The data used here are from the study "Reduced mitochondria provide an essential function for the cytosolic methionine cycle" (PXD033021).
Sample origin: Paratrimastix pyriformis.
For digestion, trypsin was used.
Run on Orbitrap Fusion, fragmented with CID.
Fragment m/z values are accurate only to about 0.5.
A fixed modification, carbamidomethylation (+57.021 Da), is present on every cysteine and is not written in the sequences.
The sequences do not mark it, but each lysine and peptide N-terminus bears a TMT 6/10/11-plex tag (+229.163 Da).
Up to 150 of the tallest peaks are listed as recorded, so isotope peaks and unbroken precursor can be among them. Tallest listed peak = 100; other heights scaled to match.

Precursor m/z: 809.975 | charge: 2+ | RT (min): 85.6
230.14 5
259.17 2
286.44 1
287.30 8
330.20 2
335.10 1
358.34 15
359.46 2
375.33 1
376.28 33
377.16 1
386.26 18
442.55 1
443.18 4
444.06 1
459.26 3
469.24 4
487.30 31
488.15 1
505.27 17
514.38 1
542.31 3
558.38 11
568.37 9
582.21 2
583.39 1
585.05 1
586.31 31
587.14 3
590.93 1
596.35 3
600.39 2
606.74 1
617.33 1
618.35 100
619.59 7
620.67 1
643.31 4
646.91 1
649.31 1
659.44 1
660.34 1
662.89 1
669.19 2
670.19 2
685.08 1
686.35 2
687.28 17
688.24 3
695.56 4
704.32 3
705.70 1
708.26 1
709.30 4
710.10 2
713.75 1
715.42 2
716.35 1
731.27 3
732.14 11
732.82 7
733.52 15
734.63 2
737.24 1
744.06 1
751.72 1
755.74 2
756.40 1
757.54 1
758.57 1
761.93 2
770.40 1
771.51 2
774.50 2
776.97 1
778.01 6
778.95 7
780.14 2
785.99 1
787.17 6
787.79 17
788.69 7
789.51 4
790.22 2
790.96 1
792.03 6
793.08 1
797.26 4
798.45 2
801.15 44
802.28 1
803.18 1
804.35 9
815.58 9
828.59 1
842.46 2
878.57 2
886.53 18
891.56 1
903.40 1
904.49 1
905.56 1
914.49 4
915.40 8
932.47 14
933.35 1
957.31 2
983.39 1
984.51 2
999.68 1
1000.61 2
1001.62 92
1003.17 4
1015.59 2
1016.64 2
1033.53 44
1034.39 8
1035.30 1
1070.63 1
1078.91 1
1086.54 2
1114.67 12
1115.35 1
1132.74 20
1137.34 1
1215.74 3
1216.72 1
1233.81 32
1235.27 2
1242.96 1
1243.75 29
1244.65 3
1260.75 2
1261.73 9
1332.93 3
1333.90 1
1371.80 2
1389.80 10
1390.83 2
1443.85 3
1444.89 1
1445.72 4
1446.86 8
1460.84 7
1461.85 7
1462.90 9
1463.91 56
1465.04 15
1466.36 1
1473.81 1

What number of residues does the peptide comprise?
The peptide has 11 residues.

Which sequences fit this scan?
  GVTVTQADLEK | very strong, 99%

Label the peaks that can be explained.
376.28: y1
505.27: y2
618.35: y3
733.52: y4
804.35: y5
932.47: y6
1033.53: y7
1132.74: y8
1233.81: y9
1332.93: y10
287.30: b1
386.26: b2
487.30: b3
586.31: b4
687.28: b5
815.58: b6
886.53: b7
1001.62: b8
1114.67: b9
1243.75: b10
600.39: y3-H2O
914.49: y6-H2O
915.40: y6-NH3
469.24: b3-H2O
568.37: b4-H2O
984.51: b8-NH3
459.26: a3
558.38: a4
358.34: a2 or y1-H2O
801.15: precursor-H2O²⁺
377.16: y1 isotope
488.15: b3 isotope
587.14: b4 isotope
688.24: b5 isotope
734.63: y4 isotope
933.35: y6 isotope
1034.39: y7 isotope
1244.65: b10 isotope
1333.90: y10 isotope

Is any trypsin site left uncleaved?
None were missed.

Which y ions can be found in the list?
y1, y2, y3, y4, y5, y6, y7, y8, y9 and y10.